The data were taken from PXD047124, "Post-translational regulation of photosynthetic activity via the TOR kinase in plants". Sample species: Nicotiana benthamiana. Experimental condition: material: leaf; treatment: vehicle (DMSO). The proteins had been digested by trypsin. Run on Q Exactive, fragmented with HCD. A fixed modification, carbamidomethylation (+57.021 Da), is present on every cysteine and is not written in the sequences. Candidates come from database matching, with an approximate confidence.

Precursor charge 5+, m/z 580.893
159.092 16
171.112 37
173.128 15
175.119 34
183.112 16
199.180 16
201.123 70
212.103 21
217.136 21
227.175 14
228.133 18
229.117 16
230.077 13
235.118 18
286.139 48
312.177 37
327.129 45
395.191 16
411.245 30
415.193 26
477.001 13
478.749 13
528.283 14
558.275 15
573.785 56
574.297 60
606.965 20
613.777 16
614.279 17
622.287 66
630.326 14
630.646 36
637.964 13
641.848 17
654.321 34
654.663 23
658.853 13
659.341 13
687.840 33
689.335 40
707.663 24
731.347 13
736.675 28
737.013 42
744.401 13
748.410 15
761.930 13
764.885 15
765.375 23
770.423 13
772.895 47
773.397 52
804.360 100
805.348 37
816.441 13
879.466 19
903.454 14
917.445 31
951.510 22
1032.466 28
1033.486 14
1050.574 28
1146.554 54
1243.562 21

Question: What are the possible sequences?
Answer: GLDIPHVSHVINFDLPNDIDDYVHR - confident

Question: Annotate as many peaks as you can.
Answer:
y6 804.360
y10^2 622.287
b14^2 iso1 773.397
b3 286.139
b14^2 772.895
int. PND 327.129
y5 689.335
b2 171.112
y2 312.177
y1 175.119
y7 917.445
y3 411.245
y8 1032.466
y10^3 415.193
y10 1243.562
b12^2 641.848
y10-NH3^2 iso1 614.279
y10-NH3^2 613.777
int. PHVSH 558.275
b10^2 528.283
b9^2 478.749